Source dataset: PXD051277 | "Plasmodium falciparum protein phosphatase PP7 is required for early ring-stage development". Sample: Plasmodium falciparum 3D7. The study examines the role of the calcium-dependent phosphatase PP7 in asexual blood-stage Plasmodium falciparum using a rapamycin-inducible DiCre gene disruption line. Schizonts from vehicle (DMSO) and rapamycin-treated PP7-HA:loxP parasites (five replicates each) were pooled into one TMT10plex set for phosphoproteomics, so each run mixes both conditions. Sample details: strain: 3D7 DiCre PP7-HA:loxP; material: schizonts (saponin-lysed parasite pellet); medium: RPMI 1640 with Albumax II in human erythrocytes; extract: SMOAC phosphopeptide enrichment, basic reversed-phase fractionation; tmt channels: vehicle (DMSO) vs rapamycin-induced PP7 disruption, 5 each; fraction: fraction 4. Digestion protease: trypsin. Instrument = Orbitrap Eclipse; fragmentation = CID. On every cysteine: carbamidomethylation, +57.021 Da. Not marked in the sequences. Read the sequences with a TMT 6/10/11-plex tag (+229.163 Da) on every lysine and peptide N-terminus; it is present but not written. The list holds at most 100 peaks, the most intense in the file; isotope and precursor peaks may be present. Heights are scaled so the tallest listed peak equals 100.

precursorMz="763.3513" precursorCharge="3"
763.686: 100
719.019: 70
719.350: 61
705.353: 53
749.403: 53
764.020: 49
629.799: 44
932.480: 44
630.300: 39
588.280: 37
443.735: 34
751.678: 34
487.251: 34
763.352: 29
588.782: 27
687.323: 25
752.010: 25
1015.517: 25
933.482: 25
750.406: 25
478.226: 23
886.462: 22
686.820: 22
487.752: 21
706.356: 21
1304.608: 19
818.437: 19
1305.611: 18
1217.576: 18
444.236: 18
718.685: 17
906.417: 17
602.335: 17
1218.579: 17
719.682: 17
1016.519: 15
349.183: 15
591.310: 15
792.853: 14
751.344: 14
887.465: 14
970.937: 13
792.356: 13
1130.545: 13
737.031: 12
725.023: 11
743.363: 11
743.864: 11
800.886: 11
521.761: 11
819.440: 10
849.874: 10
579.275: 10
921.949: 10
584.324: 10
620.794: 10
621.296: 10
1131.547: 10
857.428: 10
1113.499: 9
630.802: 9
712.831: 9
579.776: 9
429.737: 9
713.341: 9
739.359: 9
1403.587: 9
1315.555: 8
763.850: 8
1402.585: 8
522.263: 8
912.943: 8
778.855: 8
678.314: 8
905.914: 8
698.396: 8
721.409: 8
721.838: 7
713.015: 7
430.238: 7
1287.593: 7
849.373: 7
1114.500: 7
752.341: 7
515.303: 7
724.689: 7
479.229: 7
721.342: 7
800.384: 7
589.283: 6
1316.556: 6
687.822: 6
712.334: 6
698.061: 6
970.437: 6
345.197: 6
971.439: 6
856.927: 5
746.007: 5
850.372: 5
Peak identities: y3 = 349.183 | y4 = 478.226 | y5 = 591.310 | y6 = 705.353 | y7 = 818.437 | y8 = 932.480 | y9 = 1113.499 | y11 = 1315.555 | y12 = 1402.585 | b1 = 345.197 | b3 = 515.303 | b4 = 602.335 | b5 = 749.403 | b6 = 886.462 | b6^2 = 443.735 | b7^2 = 487.251 | b9^2 = 588.280 | b12^2 = 792.356 | b13^2 = 849.373 | b14^2 = 905.914 | b15^2 = 970.437 | y9-H3PO4 = 1015.517 | y10-H3PO4 = 1130.545 | y11-H3PO4 = 1217.576 | y12-H3PO4 = 1304.608 | y13-H3PO4^2 = 721.342 | b4-H2O = 584.324 | b8-H2O^2 = 521.761 | b9-H2O^2 = 579.275 | b10-H3PO4^2 = 629.799 | b11-H3PO4^2 = 686.820 | b12-H3PO4^2 = 743.363 | b13-H3PO4^2 = 800.384 | b14-H3PO4^2 = 856.927 | a5 = 721.409 | precursor^3 = 763.352 | b6^2 M+1 = 444.236 | y4 M+1 = 479.229 | b7^2 M+1 = 487.752 | b8-H2O^2 M+1 = 522.263 | b9-H2O^2 M+1 = 579.776 | b9^2 M+1 = 588.782 | b9^2 M+2 = 589.283 | b10-H3PO4^2 M+1 = 630.300 | b10-H3PO4^2 M+2 = 630.802 | b11-H3PO4^2 M+1 = 687.323 | b11-H3PO4^2 M+2 = 687.822 | y6 M+1 = 706.356 | y13-H3PO4^2 M+1 = 721.838 | b12-H3PO4^2 M+1 = 743.864 | b5 M+1 = 750.406 | b12^2 M+1 = 792.853 | b13-H3PO4^2 M+1 = 800.886 | y7 M+1 = 819.440 | b13^2 M+1 = 849.874 | b13^2 M+2 = 850.372 | b14-H3PO4^2 M+1 = 857.428 | b6 M+1 = 887.465 | y8 M+1 = 933.482 | b15^2 M+1 = 970.937 | b15^2 M+2 = 971.439 | y9-H3PO4 M+1 = 1016.519 | y9 M+1 = 1114.500 | y10-H3PO4 M+1 = 1131.547 | y11-H3PO4 M+1 = 1218.579 | y12-H3PO4 M+1 = 1305.611 | y11 M+1 = 1316.556 | y12 M+1 = 1403.587
Proposed sequence: DGLSFHSSDT(ph)NINIESSR
Est. probability: 0.99
PTMs: phosphorylation on T10; Precursor mass error: -0.0 ppm; From protein: Sphingomyelin phosphodiesterase (PF3D7_1238600, Q8I537); Position in protein: 106-123; Precursor neutral mass: 2287.032 Da; Order not shown by the fragments: G2-L3, S8-D9, S16-R18